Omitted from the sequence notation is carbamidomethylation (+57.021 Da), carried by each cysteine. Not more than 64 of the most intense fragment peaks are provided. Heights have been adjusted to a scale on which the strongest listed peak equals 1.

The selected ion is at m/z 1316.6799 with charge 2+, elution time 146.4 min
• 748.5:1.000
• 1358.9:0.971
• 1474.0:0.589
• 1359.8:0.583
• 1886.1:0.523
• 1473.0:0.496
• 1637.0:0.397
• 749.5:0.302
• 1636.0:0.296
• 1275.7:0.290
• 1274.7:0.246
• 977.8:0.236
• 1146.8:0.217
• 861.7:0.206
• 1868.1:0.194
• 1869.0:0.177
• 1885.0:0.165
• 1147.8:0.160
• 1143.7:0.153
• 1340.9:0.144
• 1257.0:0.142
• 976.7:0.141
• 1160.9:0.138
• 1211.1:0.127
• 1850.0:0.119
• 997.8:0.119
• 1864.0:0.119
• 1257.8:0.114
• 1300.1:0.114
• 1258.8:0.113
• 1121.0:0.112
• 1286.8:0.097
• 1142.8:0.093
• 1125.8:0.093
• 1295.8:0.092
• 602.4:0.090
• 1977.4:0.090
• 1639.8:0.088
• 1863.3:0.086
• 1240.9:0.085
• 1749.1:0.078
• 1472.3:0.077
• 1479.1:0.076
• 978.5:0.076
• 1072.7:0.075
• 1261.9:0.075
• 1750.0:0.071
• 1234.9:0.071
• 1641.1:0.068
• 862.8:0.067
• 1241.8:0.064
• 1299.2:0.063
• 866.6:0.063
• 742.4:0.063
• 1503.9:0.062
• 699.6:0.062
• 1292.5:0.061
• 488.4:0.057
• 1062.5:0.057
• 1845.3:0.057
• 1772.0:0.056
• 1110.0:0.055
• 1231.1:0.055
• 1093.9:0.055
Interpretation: VIGISDANGGLYNPDGLDIPYLLDK
Conf.: uncertain, 50%
Alternative assignments: VIGISDANGGLYNPDGIDIPYLLDK [uncertain, 50%]
The sequence fits with Ile and with Leu.
Neutral mass: 2631.345 Da
Labelled peaks (first sequence): 488.4 is y4; 742.4 is a8; 748.5 is y6; 749.5 is y6 iso1; 861.7 is y7; 862.8 is y7 iso1; 866.6 is b10-H2O; 976.7 is y8; 997.8 is b11; 1072.7 is y9-NH3; 1125.8 is y21++; 1142.8 is b12-H2O; 1143.7 is b12-NH3; 1146.8 is y10; 1147.8 is y10 iso1; 1211.1 is y23++; 1261.9 is y11; 1274.7 is b13; 1340.9 is y12-H2O; 1358.9 is y12; 1359.8 is y12 iso1; 1473.0 is y13; 1636.0 is y14; 1749.1 is y15; 1750.0 is y15 iso1; 1772.0 is b18; 1863.3 is y17; 1868.1 is b19-NH3; 1869.0 is b19-NH3 iso1; 1885.0 is b19

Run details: Taxonomy: Bacillus subtilis subsp. subtilis str. 168. The sample: strain: 168 trp+; material: cells; extract: Lys-C digest; method: LTQ Orbitrap Elite, CID. For these spectra the fragmentation method was CID. Fragment tolerance: 0.5 m/z.